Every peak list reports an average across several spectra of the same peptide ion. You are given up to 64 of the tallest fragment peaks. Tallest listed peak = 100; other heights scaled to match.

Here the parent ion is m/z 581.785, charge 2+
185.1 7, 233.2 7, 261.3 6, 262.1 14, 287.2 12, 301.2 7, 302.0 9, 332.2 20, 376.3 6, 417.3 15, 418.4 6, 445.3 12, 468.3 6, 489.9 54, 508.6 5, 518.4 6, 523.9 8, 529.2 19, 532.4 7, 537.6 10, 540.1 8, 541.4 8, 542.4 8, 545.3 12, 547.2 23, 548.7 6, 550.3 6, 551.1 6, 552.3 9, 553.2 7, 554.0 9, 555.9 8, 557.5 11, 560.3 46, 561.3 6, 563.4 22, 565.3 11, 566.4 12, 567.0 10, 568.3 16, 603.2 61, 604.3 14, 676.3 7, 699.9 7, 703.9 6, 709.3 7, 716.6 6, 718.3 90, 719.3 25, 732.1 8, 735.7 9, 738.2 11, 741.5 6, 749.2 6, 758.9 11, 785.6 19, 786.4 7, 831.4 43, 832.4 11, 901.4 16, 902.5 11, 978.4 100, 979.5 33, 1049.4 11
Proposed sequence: IAFLDPEDDK (99%)
Molecular formula: C52H79N11O19; Calculated monoisotopic mass: 1161.5554 Da; Backbone bonds with an ion: 7 of 9; Organism: Schizosaccharomyces pombe; Stretches of unproven order: P6-E7, D9-K10
Labelled peaks: 978.4 (y8) | 718.3 (y6) | 603.2 (y5) | 489.9 (y8(2+)) | 560.3 (b5) | 831.4 (y7) | 979.5 (y8+i) | 719.3 (y6+i) | 332.2 (b3) | 901.4 (b8) | 417.3 (a4) | 604.3 (y5+i) | 262.1 (y2) | 445.3 (b4) | 1049.4 (y9) | 902.5 (b8+i) | 832.4 (y7+i) | 185.1 (b2) | 786.4 (b7) | 561.3 (b5+i)

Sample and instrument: Taxon: Schizosaccharomyces pombe. Fragmentation mode: CID. Low-resolution MS/MS; allow 0.5 m/z on fragment masses.